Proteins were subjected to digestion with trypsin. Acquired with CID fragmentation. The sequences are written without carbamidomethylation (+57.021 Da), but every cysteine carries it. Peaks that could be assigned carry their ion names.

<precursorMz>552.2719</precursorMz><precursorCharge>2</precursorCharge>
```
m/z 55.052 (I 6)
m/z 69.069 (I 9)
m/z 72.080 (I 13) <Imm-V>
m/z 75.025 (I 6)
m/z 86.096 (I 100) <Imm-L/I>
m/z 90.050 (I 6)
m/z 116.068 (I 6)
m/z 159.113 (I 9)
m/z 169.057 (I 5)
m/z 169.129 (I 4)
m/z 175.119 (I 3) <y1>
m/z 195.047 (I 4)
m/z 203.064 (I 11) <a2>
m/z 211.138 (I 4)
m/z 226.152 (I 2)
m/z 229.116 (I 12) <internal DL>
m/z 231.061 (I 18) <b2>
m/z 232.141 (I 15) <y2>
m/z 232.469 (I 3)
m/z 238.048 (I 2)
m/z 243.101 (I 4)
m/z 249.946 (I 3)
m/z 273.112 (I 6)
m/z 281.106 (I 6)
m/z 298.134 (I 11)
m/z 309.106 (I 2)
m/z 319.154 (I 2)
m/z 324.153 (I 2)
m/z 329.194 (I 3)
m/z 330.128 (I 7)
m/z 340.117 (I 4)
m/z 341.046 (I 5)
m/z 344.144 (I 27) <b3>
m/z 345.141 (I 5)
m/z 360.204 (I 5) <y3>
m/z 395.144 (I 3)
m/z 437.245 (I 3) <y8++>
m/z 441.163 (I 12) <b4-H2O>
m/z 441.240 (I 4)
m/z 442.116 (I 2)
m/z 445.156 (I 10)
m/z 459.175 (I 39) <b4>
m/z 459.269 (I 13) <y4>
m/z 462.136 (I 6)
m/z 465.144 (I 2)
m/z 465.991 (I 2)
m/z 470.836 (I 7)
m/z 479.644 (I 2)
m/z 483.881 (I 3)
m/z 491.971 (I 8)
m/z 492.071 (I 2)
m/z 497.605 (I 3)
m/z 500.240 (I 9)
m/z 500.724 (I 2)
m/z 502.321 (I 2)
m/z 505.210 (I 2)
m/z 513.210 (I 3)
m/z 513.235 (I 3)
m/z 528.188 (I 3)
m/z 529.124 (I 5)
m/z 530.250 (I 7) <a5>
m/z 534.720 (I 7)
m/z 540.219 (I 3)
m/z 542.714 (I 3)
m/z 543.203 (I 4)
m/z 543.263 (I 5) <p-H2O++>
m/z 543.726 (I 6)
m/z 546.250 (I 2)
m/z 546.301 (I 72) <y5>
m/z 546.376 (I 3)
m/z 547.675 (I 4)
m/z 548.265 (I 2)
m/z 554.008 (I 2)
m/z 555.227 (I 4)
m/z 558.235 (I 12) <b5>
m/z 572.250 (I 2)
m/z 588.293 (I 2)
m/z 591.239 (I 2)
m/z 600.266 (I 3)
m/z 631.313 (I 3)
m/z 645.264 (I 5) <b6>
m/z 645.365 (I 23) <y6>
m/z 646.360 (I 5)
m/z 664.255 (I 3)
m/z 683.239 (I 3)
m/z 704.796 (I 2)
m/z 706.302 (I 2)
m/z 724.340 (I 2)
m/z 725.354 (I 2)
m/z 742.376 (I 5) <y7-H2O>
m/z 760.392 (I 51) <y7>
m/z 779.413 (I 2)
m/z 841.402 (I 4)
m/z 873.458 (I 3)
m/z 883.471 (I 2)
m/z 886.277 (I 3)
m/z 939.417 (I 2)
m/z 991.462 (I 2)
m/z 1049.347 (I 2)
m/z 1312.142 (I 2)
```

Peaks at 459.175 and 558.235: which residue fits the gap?
The gap equals 99.060 and corresponds to valine (V), which has a residue mass of 99.068.

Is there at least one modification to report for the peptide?
None.

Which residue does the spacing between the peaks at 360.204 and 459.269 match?
The peaks are 99.065 apart, matching valine (V) with residue mass 99.068.

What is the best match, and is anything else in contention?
{"DDLDVSVQGR": "99%"}

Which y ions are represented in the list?
y1, y2, y3, y4, y5, y6, y7 and y8.